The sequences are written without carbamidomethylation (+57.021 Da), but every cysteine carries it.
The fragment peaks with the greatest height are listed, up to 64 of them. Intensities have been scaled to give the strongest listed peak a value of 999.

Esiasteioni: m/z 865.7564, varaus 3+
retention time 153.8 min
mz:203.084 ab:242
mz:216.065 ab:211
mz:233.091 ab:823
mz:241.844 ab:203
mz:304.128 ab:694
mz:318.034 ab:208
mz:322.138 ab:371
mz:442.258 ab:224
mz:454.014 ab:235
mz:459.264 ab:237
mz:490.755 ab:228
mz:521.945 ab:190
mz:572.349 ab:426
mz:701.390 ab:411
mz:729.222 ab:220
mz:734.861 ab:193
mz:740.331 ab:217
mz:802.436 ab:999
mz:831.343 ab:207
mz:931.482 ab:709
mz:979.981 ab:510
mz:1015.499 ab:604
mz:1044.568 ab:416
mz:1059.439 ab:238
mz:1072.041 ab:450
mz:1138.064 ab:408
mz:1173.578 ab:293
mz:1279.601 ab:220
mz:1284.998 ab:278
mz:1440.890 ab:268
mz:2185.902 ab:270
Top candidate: no reliable match

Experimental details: This sample is of Sparus aurata origin. The sample: material: liver; trial: hypoxia; time: 48 h. The protease used was trypsin. Instrument of acquisition: Q Exactive.